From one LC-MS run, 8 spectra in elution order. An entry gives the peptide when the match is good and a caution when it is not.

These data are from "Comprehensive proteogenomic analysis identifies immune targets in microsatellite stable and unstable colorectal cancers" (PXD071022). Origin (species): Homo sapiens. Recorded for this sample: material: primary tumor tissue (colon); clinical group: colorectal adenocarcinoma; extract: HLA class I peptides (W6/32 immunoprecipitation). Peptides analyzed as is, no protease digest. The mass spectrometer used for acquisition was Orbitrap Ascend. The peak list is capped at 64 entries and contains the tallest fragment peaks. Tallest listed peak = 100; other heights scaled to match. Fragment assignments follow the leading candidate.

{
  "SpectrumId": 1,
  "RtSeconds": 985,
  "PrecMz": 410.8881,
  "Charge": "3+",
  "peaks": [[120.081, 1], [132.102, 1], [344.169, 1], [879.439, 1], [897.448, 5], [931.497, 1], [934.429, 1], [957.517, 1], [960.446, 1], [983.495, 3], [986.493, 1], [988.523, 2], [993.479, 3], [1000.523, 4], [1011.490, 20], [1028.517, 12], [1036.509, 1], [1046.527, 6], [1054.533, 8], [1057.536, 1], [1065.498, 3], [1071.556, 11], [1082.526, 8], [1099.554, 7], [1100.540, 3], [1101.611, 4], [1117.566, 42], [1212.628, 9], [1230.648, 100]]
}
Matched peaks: 132.102 is y(1) +L, 1101.611 is y(9), 1028.517 is b(8), 1099.554 is b(9) +A, 897.448 is b(7)-NH3, 1011.490 is b(8)-NH3, 1082.526 is b(9)-NH3, 1000.523 is a(8), 1071.556 is a(9), 1230.648 is precursor
Likeliest peptide: ERMRRGQNAL - 90%
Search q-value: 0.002; Measured neutral mass: 1229.642 Da

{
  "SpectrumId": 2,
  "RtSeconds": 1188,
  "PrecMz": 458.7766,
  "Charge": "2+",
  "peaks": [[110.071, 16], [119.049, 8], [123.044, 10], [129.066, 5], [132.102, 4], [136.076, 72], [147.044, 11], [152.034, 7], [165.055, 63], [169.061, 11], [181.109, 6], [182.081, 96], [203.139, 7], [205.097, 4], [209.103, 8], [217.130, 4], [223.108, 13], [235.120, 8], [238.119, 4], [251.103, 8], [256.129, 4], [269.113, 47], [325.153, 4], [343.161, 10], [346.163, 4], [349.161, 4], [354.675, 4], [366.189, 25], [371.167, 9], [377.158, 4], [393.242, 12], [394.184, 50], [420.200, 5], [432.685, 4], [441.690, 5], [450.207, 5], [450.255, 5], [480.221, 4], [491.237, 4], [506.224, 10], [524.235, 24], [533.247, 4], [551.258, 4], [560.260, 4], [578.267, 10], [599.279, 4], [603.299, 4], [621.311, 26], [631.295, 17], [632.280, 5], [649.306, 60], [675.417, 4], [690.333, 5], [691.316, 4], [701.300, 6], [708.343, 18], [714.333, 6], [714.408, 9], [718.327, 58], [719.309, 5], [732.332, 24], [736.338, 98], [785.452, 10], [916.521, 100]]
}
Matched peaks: 132.102 is y(1) +L, 203.139 is y(2) +A, 714.408 is b(7), 785.452 is b(8) +A, 450.255 is precursor-NH3^2
Likeliest peptide: KKVATGEAL - 75%
Measured neutral mass: 915.539 Da
Likely co-fragmented peptide: GQAHPSASY [z=2] - 182.081 is y(1), 269.113 is y(2), 394.184 is b(4), 491.237 is b(5), 524.235 is y(5), 578.267 is b(6), 649.306 is b(7), 732.332 is y(7), 736.338 is b(8)

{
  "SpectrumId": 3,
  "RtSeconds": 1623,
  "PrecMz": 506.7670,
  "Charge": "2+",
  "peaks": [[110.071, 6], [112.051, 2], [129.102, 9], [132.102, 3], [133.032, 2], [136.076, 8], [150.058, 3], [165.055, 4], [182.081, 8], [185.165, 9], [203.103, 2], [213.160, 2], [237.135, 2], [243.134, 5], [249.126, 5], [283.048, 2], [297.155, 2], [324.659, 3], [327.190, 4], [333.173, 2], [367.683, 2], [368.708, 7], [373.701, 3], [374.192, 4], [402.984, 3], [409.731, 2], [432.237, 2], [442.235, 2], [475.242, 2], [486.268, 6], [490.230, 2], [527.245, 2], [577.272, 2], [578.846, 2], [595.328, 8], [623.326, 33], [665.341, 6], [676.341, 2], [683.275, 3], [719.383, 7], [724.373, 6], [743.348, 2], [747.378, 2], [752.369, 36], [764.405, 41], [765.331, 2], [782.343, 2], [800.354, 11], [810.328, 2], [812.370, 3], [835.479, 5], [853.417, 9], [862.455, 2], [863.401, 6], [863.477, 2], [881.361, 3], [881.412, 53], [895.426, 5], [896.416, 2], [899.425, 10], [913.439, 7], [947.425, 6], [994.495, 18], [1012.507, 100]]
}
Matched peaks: 150.058 is y(1) +M, 249.126 is y(2) +V, 676.341 is y(6), 747.378 is y(7) +A, 665.341 is b(6), 333.173 is b(6)^2, 764.405 is b(7) +V, 863.477 is b(8) +V, 432.237 is b(8)^2, 324.659 is b(6)-NH3^2, 373.701 is b(7)-H2O^2, 374.192 is b(7)-NH3^2, 835.479 is a(8), 110.071 is H immonium
Likeliest peptide: HKAEAQVVM - 95%
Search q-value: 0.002; Measured neutral mass: 1011.519 Da
Likely co-fragmented peptide: ERTVHEEL [z=2] - 132.102 is y(1), 486.268 is b(4), 527.245 is y(4), 623.326 is b(5), 752.369 is b(6), 881.412 is b(7)

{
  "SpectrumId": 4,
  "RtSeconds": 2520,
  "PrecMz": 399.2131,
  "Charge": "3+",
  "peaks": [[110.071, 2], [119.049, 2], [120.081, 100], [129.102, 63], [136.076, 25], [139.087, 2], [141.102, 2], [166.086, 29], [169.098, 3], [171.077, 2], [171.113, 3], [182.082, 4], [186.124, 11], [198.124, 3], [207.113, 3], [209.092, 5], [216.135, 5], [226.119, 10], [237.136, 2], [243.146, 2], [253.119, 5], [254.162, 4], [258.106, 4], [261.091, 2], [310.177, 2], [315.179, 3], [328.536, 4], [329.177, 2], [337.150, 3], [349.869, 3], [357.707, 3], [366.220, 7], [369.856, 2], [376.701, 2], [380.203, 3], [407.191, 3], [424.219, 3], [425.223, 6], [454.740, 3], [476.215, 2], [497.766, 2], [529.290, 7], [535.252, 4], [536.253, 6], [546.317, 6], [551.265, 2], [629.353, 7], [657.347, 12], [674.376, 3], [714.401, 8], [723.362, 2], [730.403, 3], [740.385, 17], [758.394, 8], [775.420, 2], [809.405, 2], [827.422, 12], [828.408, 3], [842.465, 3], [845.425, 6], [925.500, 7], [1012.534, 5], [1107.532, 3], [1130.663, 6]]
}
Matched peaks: 166.086 is y(1) +F, 253.119 is y(2) +S, 380.203 is y(9)^3, 186.124 is b(2) +GK, 714.401 is b(6), 357.707 is b(6)^2, 842.465 is b(7) +Q, 169.098 is b(2)-NH3, 925.500 is b(8)-H2O, 1012.534 is b(9)-H2O, 529.290 is PRFQ internal, 657.347 is PRFQQ internal, 758.394 is PRFQQT internal, 120.081 is F immonium
Likeliest peptide: GKPRFQQTSF - 99%
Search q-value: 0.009; Measured neutral mass: 1194.617 Da

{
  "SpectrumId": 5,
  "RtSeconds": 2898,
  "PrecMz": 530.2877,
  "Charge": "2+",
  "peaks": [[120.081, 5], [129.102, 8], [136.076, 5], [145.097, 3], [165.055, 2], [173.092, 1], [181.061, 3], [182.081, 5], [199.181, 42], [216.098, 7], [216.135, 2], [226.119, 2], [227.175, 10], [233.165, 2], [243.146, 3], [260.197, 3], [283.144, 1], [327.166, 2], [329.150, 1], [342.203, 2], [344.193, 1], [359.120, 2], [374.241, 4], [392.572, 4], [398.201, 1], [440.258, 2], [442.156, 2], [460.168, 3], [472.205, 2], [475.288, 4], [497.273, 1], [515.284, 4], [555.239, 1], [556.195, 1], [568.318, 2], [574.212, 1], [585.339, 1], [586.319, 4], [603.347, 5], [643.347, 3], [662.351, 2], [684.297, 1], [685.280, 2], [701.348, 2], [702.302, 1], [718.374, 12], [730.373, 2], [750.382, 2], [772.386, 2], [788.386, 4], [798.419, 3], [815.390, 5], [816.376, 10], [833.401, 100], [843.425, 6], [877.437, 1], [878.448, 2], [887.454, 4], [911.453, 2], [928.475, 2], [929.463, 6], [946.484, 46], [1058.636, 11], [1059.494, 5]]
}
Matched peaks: 260.197 is y(2) +KL, 374.241 is y(3) +N, 475.288 is y(4) +T, 603.347 is y(5) +Q, 718.374 is y(6) +D, 833.401 is y(7) +D, 946.484 is y(8) +L, 227.175 is b(2) +IL, 342.203 is b(3) +D, 928.475 is b(8), 585.339 is y(5)-H2O, 586.319 is y(5)-NH3, 701.348 is y(6)-NH3, 815.390 is y(7)-H2O, 816.376 is y(7)-NH3, 929.463 is y(8)-NH3, 911.453 is b(8)-NH3, 199.181 is a(2), 243.146 is NK internal, 344.193 is TNK internal, 359.120 is DDQ internal, 460.168 is DDQT internal, 472.205 is LDDQ internal
Likeliest peptide: ILDDQTNKL - 99%
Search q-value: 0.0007; Measured neutral mass: 1058.561 Da
Likely co-fragmented peptide: SQAESKVFY [z=2] - 182.081 is y(1), 216.098 is b(2), 329.150 is y(2), 643.347 is y(5), 730.373 is b(7), 772.386 is y(6), 843.425 is y(7), 877.437 is b(8)

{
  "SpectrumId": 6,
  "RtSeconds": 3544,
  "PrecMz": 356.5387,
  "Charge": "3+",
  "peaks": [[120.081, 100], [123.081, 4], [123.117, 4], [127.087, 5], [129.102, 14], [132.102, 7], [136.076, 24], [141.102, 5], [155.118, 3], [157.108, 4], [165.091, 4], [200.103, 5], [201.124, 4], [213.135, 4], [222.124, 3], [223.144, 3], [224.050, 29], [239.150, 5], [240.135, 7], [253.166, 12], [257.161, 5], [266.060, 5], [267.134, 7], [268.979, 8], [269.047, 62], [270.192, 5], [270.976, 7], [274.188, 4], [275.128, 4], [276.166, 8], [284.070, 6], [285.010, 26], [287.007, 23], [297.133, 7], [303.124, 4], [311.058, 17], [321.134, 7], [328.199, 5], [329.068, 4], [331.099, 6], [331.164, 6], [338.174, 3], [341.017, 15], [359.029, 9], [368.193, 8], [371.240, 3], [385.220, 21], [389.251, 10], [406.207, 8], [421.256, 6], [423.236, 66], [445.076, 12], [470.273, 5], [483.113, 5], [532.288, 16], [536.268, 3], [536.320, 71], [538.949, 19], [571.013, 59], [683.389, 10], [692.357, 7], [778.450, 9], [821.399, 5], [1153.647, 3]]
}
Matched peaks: 267.134 is y(2) +TF, 423.236 is y(3) +R, 536.320 is y(4) +I, 683.389 is y(5) +F, 257.161 is b(2) +KQ, 328.199 is b(3) +A, 385.220 is b(4) +G, 532.288 is b(5) +F, 406.207 is y(3)-NH3, 239.150 is b(2)-H2O, 240.135 is b(2)-NH3, 120.081 is b(2)-H2O^2, 368.193 is b(4)-NH3, 371.240 is IRT internal
Likeliest peptide: KQAGFIRTF - 99%
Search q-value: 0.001; Measured neutral mass: 1066.594 Da

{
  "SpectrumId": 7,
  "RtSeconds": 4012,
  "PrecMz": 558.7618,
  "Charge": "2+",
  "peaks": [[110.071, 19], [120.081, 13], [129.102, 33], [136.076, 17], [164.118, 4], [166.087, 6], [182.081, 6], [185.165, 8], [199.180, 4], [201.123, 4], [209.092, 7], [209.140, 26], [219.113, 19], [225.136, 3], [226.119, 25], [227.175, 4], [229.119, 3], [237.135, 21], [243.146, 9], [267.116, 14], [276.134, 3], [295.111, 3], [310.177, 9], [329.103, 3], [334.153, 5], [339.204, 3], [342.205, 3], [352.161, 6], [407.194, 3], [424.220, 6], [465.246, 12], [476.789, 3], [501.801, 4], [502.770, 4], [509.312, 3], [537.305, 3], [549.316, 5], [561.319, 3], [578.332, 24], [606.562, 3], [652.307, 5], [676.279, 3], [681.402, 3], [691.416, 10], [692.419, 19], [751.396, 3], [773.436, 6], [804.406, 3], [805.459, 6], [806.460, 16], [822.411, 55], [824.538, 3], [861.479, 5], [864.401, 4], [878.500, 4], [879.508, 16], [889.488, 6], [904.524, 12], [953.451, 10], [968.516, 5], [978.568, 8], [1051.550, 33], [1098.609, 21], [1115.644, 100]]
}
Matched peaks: 166.087 is y(1) +F, 652.307 is y(5), 822.411 is y(7) +GI, 953.451 is y(8) +M, 295.111 is b(2) +YM, 864.401 is b(7), 804.406 is y(7)-H2O, 267.116 is a(2), 120.081 is F immonium, 136.076 is Y immonium
Likeliest peptide: YMGIRNESF - 99%
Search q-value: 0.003; Measured neutral mass: 1115.509 Da
Likely co-fragmented peptide: HVDLLINKY [z=2] - 182.081 is y(1), 237.135 is b(2), 310.177 is y(2), 352.161 is b(3), 424.220 is y(3), 465.246 is b(4), 537.305 is y(4), 578.332 is b(5), 691.416 is b(6), 805.459 is b(7), 878.500 is y(7)

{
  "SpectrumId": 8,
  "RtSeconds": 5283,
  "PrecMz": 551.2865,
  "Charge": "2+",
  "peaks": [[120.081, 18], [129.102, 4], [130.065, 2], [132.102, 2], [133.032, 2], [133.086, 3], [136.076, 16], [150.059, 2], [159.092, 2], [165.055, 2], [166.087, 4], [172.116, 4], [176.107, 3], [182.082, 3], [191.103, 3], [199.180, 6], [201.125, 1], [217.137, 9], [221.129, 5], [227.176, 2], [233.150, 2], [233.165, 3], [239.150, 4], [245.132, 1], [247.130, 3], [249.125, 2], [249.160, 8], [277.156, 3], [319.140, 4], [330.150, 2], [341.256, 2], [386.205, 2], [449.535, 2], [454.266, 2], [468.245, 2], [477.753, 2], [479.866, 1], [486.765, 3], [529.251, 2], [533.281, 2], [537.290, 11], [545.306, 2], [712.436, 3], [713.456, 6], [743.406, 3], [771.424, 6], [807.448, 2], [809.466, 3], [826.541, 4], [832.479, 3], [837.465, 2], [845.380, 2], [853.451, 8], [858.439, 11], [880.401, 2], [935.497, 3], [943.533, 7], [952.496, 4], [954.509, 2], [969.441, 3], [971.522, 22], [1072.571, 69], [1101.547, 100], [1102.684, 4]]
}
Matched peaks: 150.059 is y(1) +M, 954.509 is y(8), 477.753 is y(8)^2, 249.125 is b(2) +FT, 853.451 is b(7), 935.497 is b(8)-NH3, 468.245 is b(8)-NH3^2, 221.129 is a(2), 120.081 is F immonium
Likeliest peptide: FTSEKFLVM - 90%
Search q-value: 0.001; Measured neutral mass: 1100.558 Da